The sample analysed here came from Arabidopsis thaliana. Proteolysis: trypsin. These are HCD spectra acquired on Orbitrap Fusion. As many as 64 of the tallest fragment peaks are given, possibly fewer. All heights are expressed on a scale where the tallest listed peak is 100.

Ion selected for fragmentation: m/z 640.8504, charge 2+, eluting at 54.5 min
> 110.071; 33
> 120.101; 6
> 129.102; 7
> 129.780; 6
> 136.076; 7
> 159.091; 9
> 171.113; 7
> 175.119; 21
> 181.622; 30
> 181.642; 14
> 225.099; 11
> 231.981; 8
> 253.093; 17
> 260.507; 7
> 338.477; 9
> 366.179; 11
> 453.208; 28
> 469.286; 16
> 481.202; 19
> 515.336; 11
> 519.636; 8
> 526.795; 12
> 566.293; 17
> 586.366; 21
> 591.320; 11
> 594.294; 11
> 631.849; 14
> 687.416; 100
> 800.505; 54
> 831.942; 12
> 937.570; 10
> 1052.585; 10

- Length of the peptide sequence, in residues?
  11 amino acid residues.

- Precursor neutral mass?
  Computed: 1279.686 Da. Method: (m/z − 1.00728) × 2.

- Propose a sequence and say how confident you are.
  VEDHLTALNLR
Probability: 99%

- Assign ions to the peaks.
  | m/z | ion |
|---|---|
| 687.416 | y6 |
| 800.505 | y7 |
| 110.071 | imm(H) |
| 453.208 | a4 |
| 175.119 | y1 |
| 586.366 | y5 |
| 481.202 | b4 |
| 253.093 | int. DH |
| 566.293 | a5 |
| 469.286 | y8^2 |
| 631.849 | precursor-H2O^2 |
| 526.795 | y9^2 |
| 366.179 | int. DHL |
| 591.320 | y10^2 |
| 515.336 | y4 |
| 594.294 | b5 |
| 225.099 | int. DH-CO |
| 937.570 | y8 |
| 1052.585 | y9 |

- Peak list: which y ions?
  y1, y4, y5, y6, y7, y8, y9 and y10.

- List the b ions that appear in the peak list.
  b4 and b5.

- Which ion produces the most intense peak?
  The ion at m/z 687.416 is y6, corresponding to the last 6 residues (TALNLR), charge 1+.

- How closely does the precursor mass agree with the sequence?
  The m/z should be 640.8515 in theory, so the error is -1.7 ppm.